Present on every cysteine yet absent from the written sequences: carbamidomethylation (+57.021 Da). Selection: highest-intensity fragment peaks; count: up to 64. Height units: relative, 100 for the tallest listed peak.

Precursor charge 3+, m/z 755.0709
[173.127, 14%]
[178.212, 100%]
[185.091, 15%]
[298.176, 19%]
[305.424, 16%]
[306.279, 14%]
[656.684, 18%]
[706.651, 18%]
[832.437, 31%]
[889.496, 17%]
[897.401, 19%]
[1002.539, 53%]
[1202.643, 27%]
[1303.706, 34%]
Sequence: [Acetyl]-AALDSLSLFTSLGLSEQK[GG]AR (confidence 90%)
Matched intensity: 45%
Backbone bonds with an ion: 6 of 19
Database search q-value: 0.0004
Protein match: Glutamine--tRNA ligase (QARS1, P47897)
Protein positions: 2-21
Order taken from the database: A1-A2, D4-F9, S11-L12, G13-L14, S15-R20
Ions assigned: 832.437 y6; 1002.539 y8 +GL; 1202.643 y10 +SL; 1303.706 y11 +T; 185.091 b2 +[Acetyl]-AA; 298.176 b3 +L

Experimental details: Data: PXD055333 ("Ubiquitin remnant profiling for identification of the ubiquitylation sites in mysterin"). Sample origin: Homo sapiens. The sample: strain: HEK293T; material: cells; genotype: mysterin RING finger mutant (H4014N) overexpression; extract: K-ε-GG ubiquitin remnant peptide enrichment. Proteins were subjected to digestion with trypsin. Measured on Orbitrap Fusion Lumos (HCD).